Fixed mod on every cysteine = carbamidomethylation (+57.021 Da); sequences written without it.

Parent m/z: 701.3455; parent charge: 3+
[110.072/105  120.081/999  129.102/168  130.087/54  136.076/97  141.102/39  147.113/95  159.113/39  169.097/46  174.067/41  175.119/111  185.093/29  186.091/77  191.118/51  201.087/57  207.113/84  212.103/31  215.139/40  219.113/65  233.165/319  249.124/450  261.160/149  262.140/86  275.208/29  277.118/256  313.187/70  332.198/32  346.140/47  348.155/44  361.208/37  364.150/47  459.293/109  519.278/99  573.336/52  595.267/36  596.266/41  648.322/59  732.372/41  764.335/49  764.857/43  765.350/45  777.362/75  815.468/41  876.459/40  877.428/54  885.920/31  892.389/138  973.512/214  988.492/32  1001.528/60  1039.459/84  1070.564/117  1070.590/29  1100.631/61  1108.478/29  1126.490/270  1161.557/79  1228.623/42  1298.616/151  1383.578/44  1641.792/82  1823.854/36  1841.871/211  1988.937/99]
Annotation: immonium H 110.072, immonium F 120.081, y1-H2O 129.102, y1-NH3 130.087, y1 147.113, PS internal 185.093, FA-CO internal 191.118, AE internal 201.087, NP internal 212.103, IT internal 215.139, FA internal 219.113, a2 233.165, b2 261.160, y2 275.208, PSK internal 313.187, b3 332.198, FAE internal 348.155, y4 459.293, y5 573.336, y13^2 764.857, b13^2 765.350, y7 815.468, y15^2 885.920, y9 1001.528, y10 1161.557, y11 1298.616, y14 1641.792, y16-H2O 1823.854, y16 1841.871, y17 1988.937
Interpretation: IFAEITEHCGELENPSKK, 99%
Mods: only the fixed ones | Monoisotopic mass: 2101.0150 Da | Precursor error: -0.2 ppm | Bond coverage: 13 of 17 | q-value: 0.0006 | Measured neutral mass: 2101.015 Da | Order not shown by the fragments: T6-E7, G10-E11, L12-E13, P15-S16

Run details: The study covers Spodoptera frugiperda and Trichoplusia ni. Sample conditions: strain: Sf21; material: cells; extract: tryptic peptides, high pH reversed-phase prefractionated; method: MaxQuant Andromeda peak list, HCD FTMS. Protease: trypsin. Note that fragments of known charge are reported as if singly charged.